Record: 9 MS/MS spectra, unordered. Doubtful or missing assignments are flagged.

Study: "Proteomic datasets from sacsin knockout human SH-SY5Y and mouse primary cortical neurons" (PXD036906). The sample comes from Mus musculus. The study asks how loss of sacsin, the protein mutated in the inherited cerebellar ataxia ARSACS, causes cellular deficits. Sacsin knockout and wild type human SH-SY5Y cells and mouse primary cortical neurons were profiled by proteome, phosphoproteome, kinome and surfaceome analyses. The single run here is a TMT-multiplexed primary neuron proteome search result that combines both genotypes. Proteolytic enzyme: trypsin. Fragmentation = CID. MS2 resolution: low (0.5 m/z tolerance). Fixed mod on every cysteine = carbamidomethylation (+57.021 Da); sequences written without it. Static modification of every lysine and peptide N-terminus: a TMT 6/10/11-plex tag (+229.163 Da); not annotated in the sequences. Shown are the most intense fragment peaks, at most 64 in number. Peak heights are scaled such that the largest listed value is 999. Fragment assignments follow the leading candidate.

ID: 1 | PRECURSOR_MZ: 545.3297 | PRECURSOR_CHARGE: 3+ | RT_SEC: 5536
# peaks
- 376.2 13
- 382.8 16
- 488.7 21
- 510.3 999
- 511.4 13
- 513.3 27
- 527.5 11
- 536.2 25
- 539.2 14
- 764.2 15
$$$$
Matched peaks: none made
Likeliest peptide: unknown
Neutral mass: 1632.967 Da

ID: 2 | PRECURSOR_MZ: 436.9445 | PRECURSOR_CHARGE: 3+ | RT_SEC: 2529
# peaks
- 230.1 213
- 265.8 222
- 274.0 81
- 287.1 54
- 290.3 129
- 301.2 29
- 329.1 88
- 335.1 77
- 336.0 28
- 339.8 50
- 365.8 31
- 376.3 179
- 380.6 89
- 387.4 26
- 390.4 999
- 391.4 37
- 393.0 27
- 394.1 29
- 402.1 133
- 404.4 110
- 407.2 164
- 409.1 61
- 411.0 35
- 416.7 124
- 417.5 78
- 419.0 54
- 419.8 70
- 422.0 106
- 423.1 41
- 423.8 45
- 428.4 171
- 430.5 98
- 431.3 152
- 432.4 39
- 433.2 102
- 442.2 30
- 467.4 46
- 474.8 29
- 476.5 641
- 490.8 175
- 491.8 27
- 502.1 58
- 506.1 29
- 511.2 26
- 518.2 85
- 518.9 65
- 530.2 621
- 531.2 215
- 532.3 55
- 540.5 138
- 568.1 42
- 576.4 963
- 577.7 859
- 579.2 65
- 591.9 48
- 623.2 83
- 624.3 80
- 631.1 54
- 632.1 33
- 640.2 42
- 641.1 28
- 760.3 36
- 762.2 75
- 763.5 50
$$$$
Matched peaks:
| m/z | ion |
|---|---|
| 390.4 | b4^2 |
| 476.5 | b2 |
| 530.2 | y3 |
| 265.8 | y3^2 |
| 531.2 | y3 M+1 |
| 376.3 | y1 |
| 490.8 | y6^2 |
| 433.2 | y2 |
| 329.1 | b1 |
| 623.2 | b3 |
| 301.2 | a1 |
Likeliest peptide: VFFRPGK (leaning)
Neutral mass: 1307.812 Da

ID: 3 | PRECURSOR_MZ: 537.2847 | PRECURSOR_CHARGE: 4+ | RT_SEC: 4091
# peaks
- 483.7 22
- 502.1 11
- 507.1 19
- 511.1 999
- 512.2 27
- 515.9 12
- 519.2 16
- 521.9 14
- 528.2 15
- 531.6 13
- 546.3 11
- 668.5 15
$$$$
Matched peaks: none made
Likeliest peptide: no reliable match
Neutral mass: 2145.110 Da

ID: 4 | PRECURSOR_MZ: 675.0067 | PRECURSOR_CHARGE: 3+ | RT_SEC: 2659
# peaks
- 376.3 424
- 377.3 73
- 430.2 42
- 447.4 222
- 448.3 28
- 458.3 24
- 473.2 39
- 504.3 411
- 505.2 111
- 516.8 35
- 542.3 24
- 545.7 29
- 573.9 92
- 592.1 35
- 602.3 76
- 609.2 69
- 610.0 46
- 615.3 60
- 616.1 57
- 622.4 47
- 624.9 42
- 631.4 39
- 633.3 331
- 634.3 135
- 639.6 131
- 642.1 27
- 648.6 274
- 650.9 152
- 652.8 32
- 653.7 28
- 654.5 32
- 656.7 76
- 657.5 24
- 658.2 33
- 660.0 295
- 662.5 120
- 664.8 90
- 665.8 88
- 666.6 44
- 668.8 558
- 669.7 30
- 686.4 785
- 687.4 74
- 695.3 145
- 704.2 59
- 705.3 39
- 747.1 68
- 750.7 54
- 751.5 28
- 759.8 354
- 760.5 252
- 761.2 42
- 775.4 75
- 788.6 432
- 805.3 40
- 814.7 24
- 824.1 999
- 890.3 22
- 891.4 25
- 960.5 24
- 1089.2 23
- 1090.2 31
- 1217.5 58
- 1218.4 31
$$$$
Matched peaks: none made
Likeliest peptide: unidentified
Neutral mass: 2021.998 Da

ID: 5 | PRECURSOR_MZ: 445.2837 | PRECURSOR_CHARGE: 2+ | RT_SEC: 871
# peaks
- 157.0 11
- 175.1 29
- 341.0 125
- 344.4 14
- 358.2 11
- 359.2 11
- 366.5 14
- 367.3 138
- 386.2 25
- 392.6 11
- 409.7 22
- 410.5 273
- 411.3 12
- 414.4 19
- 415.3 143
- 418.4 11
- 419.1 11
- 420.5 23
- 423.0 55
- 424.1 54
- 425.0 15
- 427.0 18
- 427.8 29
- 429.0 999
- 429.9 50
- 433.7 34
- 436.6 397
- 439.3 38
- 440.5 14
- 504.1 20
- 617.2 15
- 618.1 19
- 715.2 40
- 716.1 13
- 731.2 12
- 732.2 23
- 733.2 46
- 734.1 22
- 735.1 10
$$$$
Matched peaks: none made
Likeliest peptide: none found
Neutral mass: 888.553 Da

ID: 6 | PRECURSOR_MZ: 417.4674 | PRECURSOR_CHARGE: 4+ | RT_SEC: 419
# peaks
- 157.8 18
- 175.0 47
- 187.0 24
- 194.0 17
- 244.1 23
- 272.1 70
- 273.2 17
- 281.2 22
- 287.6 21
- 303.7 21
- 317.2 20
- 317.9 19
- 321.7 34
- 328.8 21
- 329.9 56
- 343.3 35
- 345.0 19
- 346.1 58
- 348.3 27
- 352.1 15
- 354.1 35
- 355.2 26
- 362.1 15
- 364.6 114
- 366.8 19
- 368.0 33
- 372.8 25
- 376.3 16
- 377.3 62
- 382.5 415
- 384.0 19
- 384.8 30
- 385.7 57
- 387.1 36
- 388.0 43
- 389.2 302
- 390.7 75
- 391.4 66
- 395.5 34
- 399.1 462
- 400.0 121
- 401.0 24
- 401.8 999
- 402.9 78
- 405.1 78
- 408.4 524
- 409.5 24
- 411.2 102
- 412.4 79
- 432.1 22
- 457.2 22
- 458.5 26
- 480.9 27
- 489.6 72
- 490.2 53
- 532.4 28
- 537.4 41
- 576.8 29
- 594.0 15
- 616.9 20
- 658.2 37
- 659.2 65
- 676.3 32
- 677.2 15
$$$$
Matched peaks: none made
Likeliest peptide: unassigned
Neutral mass: 1665.840 Da

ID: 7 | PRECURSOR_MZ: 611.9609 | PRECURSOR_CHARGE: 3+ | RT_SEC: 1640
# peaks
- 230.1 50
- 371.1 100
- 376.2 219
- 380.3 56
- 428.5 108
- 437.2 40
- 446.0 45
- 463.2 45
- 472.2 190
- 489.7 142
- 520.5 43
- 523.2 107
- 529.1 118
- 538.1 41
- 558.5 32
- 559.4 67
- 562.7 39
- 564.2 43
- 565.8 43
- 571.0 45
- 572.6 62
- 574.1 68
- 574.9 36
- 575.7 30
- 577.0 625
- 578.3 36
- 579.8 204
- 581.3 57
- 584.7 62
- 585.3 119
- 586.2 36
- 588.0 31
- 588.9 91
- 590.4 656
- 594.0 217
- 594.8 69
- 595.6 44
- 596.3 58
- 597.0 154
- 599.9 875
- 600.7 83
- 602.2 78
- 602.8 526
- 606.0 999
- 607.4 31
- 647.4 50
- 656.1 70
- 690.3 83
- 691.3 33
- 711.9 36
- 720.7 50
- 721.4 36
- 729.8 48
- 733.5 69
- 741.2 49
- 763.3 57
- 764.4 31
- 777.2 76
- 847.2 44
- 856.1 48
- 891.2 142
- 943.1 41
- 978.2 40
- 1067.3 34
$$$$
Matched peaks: none made
Likeliest peptide: unidentified
Neutral mass: 1832.861 Da

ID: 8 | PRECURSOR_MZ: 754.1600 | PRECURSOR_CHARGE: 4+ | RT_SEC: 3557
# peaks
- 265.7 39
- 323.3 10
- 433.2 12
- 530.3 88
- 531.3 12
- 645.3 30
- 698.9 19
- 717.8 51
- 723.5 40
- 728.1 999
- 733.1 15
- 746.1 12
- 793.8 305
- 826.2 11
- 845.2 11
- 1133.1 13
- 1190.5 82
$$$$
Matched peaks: none made
Likeliest peptide: no reliable match
Neutral mass: 3012.611 Da

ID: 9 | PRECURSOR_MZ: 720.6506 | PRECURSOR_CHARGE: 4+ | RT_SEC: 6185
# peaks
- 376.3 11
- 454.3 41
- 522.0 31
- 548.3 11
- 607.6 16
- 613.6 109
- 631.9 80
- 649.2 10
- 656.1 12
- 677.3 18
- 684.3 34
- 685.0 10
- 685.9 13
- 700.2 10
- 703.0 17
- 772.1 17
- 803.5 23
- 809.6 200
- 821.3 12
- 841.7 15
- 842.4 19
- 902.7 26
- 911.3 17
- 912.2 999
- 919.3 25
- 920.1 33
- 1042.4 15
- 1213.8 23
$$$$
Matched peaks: none made
Likeliest peptide: unidentified
Neutral mass: 2878.573 Da